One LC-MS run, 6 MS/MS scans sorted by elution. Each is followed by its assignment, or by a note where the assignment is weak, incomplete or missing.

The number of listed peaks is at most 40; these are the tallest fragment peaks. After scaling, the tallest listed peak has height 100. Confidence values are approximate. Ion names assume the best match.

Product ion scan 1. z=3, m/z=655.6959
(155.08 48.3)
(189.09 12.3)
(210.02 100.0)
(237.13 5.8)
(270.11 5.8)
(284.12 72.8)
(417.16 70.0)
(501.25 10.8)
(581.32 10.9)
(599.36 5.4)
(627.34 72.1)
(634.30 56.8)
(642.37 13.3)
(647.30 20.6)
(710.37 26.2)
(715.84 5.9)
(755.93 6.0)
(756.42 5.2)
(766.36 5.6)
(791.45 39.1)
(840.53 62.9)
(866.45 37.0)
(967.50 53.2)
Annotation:
y7: 840.53
y11++: 642.37
y13++ +EV: 756.42
b2 +GP: 155.08
b3 +E: 284.12
Sequence: GPEVAEVTDVQPIKQQVK, low, 55% or GPEVAQVTDVQPIKQQVK selected as M+1, very low, 35% or anything else, very low, 10%
Neutral mass: 1964.066 Da

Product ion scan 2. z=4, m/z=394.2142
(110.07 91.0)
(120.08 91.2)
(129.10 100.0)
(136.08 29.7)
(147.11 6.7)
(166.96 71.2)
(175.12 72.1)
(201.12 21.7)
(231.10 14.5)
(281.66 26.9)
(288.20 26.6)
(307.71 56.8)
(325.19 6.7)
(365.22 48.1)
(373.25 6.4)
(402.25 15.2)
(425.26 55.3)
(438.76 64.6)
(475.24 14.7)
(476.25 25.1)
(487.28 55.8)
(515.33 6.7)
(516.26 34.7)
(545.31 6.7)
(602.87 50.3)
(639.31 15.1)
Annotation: no ion series assigned
Sequence: not identified
Neutral mass: 1572.828 Da

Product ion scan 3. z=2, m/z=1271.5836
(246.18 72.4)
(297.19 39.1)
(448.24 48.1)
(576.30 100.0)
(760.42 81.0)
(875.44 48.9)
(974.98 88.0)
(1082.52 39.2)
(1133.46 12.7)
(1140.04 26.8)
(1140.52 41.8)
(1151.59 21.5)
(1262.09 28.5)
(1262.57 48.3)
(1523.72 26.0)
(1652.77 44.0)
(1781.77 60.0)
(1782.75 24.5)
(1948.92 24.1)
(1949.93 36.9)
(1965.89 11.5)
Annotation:
y2 +VK: 246.18
y4 +SD: 448.24
y5 +Q: 576.30
y7 +AI: 760.42
y8 +D: 875.44
y10 +YI: 1151.59
y13 +DQE: 1523.72
y14 +E: 1652.77
y17 +PAK: 1948.92
y17++: 974.98
y19++ +TN: 1082.52
y20++ +D: 1140.04
b10: 1133.46
b15: 1781.77
b17 +AI: 1965.89
precursor-H2O++: 1262.09
precursor-NH3++: 1262.57
internal PAK: 297.19
y17 isotope: 1949.93
Sequence: FDDTNPAKEDQEYIDAIQSDVK selected as M+1, high, 90%
Modified residues: none; Matched intensity: 93%; Neutral mass: 2541.153 Da (M+1 peak)

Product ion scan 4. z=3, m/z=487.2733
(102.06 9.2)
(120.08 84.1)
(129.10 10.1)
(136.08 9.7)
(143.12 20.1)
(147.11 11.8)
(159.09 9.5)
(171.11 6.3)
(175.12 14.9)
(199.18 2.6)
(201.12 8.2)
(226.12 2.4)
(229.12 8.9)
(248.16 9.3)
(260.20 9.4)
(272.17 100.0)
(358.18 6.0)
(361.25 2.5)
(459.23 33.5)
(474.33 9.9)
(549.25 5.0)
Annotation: no ion series assigned
Sequence: unidentified
Neutral mass: 1458.798 Da

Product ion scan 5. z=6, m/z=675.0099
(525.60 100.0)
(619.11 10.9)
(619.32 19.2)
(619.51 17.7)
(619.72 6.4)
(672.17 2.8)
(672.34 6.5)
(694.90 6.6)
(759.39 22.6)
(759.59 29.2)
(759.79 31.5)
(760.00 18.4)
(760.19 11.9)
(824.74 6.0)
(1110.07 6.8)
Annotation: no ion series assigned
Sequence: no peptide assigned
Neutral mass: 4044.016 Da

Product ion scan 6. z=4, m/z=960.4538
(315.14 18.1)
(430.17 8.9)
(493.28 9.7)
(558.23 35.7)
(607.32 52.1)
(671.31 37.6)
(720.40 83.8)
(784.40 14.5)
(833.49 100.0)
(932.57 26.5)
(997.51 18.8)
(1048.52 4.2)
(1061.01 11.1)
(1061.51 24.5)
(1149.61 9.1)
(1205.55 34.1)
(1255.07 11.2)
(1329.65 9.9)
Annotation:
y4: 493.28
y5 +N: 607.32
y6 +I: 720.40
y7 +I: 833.49
y10 +GC(cam)V: 1149.61
y19++: 1061.01
y21++ +C(cam)E: 1205.55
y22++ +V: 1255.07
b3 +DQW: 430.17
b4 +Q: 558.23
b5 +I: 671.31
b6 +L: 784.40
b8 +NV: 997.51
b11 +ANF: 1329.65
internal QW: 315.14
y19++ isotope: 1061.51
Sequence: DQWQILNVANFVC(cam)EPERDGTNSDGC(cam)VIINFAQK selected as M+1, high, 85% or DQWQILNVANFEC(cam)VPERDGTNSDGC(cam)VILNFAQK selected as M+1, very low, 5%
Modified residues: carbamidomethylation on C13 and carbamidomethylation on C25; Matched intensity: 94%; Neutral mass: 3837.786 Da (M+1 peak)

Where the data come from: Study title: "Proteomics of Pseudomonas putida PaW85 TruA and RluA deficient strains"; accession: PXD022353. The sample originates from Pseudomonas putida KT2440. Conditions of this sample: strain: PaW85 (KT2440 isogenic); material: whole cells; genotype: wild type; medium: M9 glucose + casamino acids; time: mid-log phase. The protein sample was treated with trypsin for digestion. Instrument = LTQ Orbitrap XL.